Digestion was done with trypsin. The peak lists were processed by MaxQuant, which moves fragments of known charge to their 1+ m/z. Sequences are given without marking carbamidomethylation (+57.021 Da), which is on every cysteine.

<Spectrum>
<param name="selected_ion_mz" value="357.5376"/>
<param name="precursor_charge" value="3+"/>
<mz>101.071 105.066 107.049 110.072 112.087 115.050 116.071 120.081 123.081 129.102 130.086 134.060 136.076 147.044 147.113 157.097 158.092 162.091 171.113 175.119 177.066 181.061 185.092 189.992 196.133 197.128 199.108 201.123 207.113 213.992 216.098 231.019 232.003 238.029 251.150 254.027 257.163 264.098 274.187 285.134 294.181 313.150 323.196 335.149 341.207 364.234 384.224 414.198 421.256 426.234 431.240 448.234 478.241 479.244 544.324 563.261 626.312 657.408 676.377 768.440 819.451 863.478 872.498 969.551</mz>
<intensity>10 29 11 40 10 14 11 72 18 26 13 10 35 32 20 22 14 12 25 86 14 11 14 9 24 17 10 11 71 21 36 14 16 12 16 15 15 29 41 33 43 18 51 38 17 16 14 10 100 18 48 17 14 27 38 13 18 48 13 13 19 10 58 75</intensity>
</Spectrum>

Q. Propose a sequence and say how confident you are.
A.
  TPSQILHFK | 99%

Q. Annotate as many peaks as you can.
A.
969.551 y8
120.081 immonium F
872.498 y7
657.408 y5
431.240 y3
294.181 y2
110.072 immonium H
544.324 y4
129.102 y1-H2O
171.113 a2
147.113 y1
426.234 internal PSQI
313.150 internal PSQ
364.234 internal ILH
676.377 internal PSQILH
130.086 y1-NH3
768.440 y6-NH3
199.108 b2
414.198 b4
101.071 immonium Q

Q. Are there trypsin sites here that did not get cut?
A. No, none.

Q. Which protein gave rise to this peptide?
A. Annexin (LOC104240434, A0A1U7XNF9, Nicotiana sylvestris), residues 114 to 122; the same sequence is also encoded elsewhere (other genes: 1).

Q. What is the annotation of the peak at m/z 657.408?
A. That's y5 at m/z 657.408, in other words the last 5 residues (ILHFK), charge 1+.